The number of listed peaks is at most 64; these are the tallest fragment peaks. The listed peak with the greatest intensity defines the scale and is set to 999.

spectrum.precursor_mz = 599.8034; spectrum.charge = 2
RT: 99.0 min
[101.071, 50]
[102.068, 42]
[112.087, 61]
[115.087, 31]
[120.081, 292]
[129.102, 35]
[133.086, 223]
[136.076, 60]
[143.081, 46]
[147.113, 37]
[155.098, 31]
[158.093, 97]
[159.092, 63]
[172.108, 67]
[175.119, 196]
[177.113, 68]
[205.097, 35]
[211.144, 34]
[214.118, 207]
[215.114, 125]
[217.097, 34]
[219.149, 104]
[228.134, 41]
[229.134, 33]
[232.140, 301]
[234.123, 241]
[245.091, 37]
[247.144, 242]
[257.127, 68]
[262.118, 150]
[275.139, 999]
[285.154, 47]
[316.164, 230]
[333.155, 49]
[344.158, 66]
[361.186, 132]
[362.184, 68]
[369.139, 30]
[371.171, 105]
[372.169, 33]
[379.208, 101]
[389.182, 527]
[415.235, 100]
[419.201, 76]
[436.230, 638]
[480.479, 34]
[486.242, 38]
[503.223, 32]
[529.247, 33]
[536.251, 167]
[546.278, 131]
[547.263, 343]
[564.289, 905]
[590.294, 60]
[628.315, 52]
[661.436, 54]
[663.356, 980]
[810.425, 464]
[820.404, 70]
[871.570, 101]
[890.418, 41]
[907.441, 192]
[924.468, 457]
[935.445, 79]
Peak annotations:
  101.071 imm. Q
  112.087 imm. R-17
  120.081 imm. F
  158.093 y(1)-17
  175.119 y(1)
  205.097 internal GF
  214.118 internal VN
  215.114 y(2)-17
  228.134 internal VQ
  232.140 y(2)
  234.123 internal NF-28
  247.144 a(2)
  257.127 b(2)-18
  262.118 internal NF
  275.139 b(2)
  285.154 internal VQG
  333.155 internal QGF
  361.186 a(3)
  362.184 y(3)-17
  371.171 b(3)-18
  379.208 y(3)
  389.182 b(3)
  419.201 y(4)-17
  436.230 y(4)
  536.251 b(4)
  547.263 y(5)-17
  564.289 y(5)
  663.356 y(6)
  810.425 y(7)
  820.404 b(7)
  907.441 y(8)-17
  924.468 y(8)
Sequence: [+27.9949]-FVNFVQGFGR (good)
Calculated monoisotopic mass: 1197.5931 Da
Precursor error: -0.7 ppm
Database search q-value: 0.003
Protein's organism: Drosophila melanogaster
Neutral mass: 1197.592 Da
Residues whose order the peaks leave open: F1-V2

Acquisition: Sample: Drosophila melanogaster. The proteins had been digested by trypsin. The instrument was Q Exactive, and the fragmentation method was HCD.